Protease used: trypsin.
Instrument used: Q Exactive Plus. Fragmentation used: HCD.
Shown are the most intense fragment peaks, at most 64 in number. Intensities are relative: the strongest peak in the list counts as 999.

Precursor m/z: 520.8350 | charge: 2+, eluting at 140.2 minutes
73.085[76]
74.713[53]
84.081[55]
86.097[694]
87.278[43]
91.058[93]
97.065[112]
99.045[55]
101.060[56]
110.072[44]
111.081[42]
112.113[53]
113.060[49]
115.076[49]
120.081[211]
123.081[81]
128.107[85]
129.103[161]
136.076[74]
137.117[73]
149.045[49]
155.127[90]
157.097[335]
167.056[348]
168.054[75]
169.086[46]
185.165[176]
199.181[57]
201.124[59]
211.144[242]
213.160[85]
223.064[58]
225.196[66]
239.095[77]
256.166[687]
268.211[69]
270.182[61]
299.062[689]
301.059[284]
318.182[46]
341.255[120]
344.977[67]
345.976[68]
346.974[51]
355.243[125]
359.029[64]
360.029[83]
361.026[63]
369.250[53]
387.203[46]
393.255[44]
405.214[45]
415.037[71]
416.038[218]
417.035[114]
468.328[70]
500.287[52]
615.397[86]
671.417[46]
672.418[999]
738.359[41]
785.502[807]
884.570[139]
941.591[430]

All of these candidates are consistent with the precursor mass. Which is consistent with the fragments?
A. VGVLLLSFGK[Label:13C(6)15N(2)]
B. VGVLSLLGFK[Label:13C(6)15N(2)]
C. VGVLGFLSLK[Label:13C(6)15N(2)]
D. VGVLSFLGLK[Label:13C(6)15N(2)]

C, namely VGVLGFLSLK[Label:13C(6)15N(2)]. Matches among the b and y ions: 9 for A, 9 for B, 13 for C and 10 for D.

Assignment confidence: 99%
What each peak is: 86.097 imm(L/I), 120.081 imm(F), 129.103 a2, 137.117 y1-H2O, 155.127 y1, 157.097 b2, 185.165 internal VL-CO, 201.124 internal LS, 213.160 internal VL, 256.166 b3, 268.211 y2, 270.182 internal GVL, 318.182 internal LGF, 341.255 a4, 355.243 y3, 369.250 b4, 393.255 y7++, 405.214 internal GFLS, 468.328 y4, 615.397 y5, 672.418 y6, 785.502 y7, 884.570 y8, 941.591 y9